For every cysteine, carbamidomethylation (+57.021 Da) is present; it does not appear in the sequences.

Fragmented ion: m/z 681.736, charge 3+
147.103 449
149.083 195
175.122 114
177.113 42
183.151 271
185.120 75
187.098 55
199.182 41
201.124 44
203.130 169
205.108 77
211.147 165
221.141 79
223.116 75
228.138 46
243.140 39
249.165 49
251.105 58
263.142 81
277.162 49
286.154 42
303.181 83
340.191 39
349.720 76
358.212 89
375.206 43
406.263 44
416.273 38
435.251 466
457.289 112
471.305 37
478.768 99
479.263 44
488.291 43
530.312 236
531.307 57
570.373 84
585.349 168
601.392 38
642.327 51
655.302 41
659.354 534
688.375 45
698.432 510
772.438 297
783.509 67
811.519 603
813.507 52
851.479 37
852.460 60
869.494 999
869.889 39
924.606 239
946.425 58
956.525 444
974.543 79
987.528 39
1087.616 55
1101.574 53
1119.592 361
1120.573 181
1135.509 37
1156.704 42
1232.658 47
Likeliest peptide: IPLFVQLLYSPIENIQR (99%)
Modified residues: none | Stretches of unproven order: I1-P2, L3-F4, N14-I15
Fragment annotation: 869.494 (y7), 811.519 (b7), 659.354 (y5), 698.432 (b6), 435.251 (y7²⁺), 956.525 (y8), 1119.592 (y9), 772.438 (y6), 183.151 (a2), 924.606 (b8), 530.312 (y4), 585.349 (internal-PLFVQ), 211.147 (b2), 175.122 (y1), 457.289 (internal-PLFV), 478.768 (y8²⁺), 570.373 (b5), 303.181 (y2), 852.460 (y7-NH3), 251.105 (internal-YS), 1101.574 (y9-H2O), 642.327 (y5-NH3), 228.138 (internal-VQ), 488.291 (internal-LFVQ), 375.206 (internal-FVQ), 286.154 (y2-NH3), 340.191 (internal-PIE), 471.305 (b4), 851.479 (y7-H2O)

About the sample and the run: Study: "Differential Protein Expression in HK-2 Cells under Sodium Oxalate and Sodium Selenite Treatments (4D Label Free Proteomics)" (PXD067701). The sample derives from Homo sapiens. Human proximal tubular HK-2 cells were exposed to sodium oxalate (with sodium selenite also studied) to investigate oxalate-induced injury and ferroptosis by label-free proteomics. These runs hold untreated HK-2 cells and sodium oxalate-treated cells, three replicates each. Sample conditions: strain: HK-2; material: cells. For digestion, trypsin was used. Instrument = Q Exactive; fragmentation = HCD.